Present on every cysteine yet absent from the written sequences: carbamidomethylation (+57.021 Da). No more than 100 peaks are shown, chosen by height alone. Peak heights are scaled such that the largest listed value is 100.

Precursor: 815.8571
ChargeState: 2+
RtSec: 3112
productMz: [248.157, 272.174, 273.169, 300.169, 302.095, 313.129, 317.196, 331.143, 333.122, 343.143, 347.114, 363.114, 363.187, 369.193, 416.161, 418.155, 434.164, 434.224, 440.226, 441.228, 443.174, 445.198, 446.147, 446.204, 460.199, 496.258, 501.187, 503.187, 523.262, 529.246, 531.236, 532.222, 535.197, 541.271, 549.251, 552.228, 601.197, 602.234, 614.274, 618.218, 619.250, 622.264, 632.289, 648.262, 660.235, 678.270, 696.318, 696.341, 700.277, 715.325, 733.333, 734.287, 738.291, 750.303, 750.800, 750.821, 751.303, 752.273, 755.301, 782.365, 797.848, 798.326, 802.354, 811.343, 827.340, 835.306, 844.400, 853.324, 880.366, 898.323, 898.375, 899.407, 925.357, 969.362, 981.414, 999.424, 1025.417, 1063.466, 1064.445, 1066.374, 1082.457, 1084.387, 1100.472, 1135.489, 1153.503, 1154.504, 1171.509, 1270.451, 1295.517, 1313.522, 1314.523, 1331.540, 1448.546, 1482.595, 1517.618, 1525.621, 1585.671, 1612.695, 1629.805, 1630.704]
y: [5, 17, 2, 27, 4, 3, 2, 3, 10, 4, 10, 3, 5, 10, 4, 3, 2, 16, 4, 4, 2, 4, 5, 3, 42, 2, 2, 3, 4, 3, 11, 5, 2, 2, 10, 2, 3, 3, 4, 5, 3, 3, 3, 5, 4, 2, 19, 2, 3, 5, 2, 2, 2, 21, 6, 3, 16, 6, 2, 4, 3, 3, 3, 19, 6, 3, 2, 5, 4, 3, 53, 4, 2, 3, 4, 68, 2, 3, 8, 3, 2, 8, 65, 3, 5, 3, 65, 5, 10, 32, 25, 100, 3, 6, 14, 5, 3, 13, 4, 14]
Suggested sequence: LWCATTSDFDADTK [high]
PTMs: only the fixed ones
Monoisotopic mass: 1629.6981 Da
Precursor error: +1.0 ppm
Intensity explained: 74%
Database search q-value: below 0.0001
Matched peaks:
mz,ion
248.16,y2
363.19,y3
434.22,y4
549.25,y5
696.32,y6
811.34,y7
898.38,y8
999.42,y9
1100.47,y10
1171.51,y11
1331.54,y12
1517.62,y13
300.17,b2
460.20,b3
531.24,b4
632.29,b5
733.33,b6
1082.46,b9
532.22,y5-NH3
880.37,y8-H2O
981.41,y9-H2O
1153.50,y11-H2O
1313.52,y12-H2O
750.30,y13-H2O++
614.27,b5-H2O
715.33,b6-H2O
802.35,b7-H2O
1064.45,b9-H2O
272.17,a2
1630.70,precursor
333.12,internal CAT
347.11,internal WC
418.16,internal WCA
750.80,y13-H2O++ M+1
1154.50,y11-H2O M+1
1314.52,y12-H2O M+1

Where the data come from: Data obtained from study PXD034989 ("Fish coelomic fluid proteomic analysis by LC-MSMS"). enzyme=trypsin. MS instrument: timsTOF Pro.